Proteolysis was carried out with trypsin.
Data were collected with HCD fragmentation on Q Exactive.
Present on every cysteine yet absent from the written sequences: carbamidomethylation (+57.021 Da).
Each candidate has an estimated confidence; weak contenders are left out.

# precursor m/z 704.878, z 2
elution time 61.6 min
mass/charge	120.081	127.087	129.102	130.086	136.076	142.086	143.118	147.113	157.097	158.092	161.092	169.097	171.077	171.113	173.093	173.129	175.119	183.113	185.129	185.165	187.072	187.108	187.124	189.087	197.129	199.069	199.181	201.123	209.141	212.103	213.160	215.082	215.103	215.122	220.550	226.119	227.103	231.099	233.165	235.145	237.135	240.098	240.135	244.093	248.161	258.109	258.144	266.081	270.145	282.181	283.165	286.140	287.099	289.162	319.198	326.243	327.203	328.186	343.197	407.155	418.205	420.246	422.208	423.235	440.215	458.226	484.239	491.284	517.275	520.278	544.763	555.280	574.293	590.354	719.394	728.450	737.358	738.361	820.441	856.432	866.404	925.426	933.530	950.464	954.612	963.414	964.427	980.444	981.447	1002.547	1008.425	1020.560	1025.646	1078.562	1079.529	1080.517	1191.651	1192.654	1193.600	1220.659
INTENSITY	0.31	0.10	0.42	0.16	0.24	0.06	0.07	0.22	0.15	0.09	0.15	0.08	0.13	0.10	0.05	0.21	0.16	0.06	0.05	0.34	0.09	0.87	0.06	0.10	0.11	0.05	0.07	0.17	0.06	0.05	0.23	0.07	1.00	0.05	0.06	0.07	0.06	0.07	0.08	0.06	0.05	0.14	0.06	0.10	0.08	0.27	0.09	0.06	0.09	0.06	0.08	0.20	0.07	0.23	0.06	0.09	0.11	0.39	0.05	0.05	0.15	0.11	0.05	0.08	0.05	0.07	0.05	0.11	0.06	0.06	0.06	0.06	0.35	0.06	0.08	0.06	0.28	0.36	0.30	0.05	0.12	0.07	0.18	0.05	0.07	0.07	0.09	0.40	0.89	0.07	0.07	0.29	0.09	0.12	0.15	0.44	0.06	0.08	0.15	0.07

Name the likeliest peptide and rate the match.
TSSLSITEVATATK (near certain, 99%)

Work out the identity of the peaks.
| m/z | ion |
|---|---|
| 129.102 | y(1)-H2O+ |
| 820.441 | y(8)+ |
| 1020.560 | y(10)+ |
| 258.109 | b(3)-H2O+ |
| 147.113 | y(1)+ |
| 933.530 | y(9)+ |
| 130.086 | y(1)-NH3+ |
| 161.092 | a(2)+ |
| 171.077 | b(2)-H2O+ |
| 491.284 | y(5)+ |
| 420.246 | y(4)+ |
| 189.087 | b(2)+ |
| 248.161 | y(2)+ |
| 719.394 | y(7)+ |
| 1002.547 | y(10)-H2O+ |
| 458.226 | b(5)-H2O+ |
| 319.198 | y(3)+ |
| 590.354 | y(6)+ |

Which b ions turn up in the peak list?
b2.